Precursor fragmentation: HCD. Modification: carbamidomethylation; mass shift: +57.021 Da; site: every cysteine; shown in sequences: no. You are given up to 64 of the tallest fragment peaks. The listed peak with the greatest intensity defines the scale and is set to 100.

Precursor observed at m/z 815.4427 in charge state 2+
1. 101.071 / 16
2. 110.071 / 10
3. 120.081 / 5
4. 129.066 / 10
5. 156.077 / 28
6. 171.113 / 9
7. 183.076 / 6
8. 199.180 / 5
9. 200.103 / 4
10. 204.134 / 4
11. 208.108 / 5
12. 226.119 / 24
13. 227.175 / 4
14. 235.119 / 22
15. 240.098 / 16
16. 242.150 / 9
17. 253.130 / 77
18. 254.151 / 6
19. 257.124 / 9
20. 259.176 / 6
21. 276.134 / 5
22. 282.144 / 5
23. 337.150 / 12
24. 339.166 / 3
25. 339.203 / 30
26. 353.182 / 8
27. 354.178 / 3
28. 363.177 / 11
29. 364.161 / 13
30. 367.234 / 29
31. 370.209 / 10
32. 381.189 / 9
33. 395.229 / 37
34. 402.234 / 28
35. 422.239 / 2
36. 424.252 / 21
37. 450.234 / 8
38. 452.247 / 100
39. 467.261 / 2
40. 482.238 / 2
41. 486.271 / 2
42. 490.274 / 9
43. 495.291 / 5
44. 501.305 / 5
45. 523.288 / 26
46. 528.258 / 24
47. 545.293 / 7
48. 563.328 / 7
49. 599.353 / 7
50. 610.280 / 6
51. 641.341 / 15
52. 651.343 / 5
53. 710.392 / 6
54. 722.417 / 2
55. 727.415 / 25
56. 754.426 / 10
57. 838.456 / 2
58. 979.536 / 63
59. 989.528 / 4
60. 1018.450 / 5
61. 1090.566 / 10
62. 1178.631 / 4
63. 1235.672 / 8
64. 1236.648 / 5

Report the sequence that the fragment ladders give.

For the precursor at m/z 815.4427 in charge state 2+, the neutral mass is 1628.871 Da.

y ladder as read from the C-terminus, with water plus a proton (19.018) as the base:
y1 156.077: +137.059 = H
y2 253.130: +97.053 = P
y3 381.189: +128.059 = Q
y4 528.258: +147.069 = F
y5 641.341: +113.083 = L/I
y6 754.426: +113.085 = L/I
y8 979.536: +225.110 = possibly P + Q (order not shown)
y10 1178.631: +199.095 = possibly A + Q (order not shown)
Remainder from the last y ion to MH+: 451.25 = a gap (residues unknown)

b series (read from the N-terminus; start 1.007, a proton):
b 282.144: +281.137 = a gap (residues unknown)
b 395.229: +113.085 = L/I
b 452.247: +57.018 = G
b 523.288: +71.041 = A
b 651.343: +128.055 = Q

From these steps alone: [gap 281.137]LGAQ[gap 225.110]LLFQPH. Mass does not tell L from I, so L stands for either.

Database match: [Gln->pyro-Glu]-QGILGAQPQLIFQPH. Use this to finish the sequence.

The gap of 281.137 is [Gln->pyro-Glu]-QGI, calculated 281.138.
The gap of 225.110 is PQ, calculated 225.111.
Total: 1628.867 Da calculated, 1628.871 Da from the precursor.

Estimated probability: 99%
Annotated peaks: 101.07 [imm. Q]; 110.07 [imm. H]; 120.08 [imm. F]; 129.07 [internal GA]; 156.08 [y1]; 171.11 [internal GI]; 199.18 [internal IL-CO]; 200.10 [internal AQ]; 226.12 [internal QP]; 227.18 [internal IL]; 235.12 [y2-H2O]; 242.15 [internal QL]; 253.13 [y2]; 254.15 [a3]; 257.12 [internal GAQ]; 276.13 [internal FQ]; 282.14 [b3]; 339.20 [internal PQL]; 354.18 [internal QPQ]; 363.18 [y3-H2O]; 364.16 [y3-NH3]; 367.23 [a4]; 370.21 [internal LGAQ]; 381.19 [y3]; 395.23 [b4]; 452.25 [b5]; 467.26 [internal QPQL]; 486.27 [internal IFQP]; 490.27 [y8²⁺]; 495.29 [a6]; 523.29 [b6]; 528.26 [y4]; 599.35 [internal PQLIF]; 641.34 [y5]; 651.34 [b7]; 727.42 [internal PQLIFQ]; 754.43 [y6]; 979.54 [y8]; 1090.57 [y9-NH3]; 1178.63 [y10]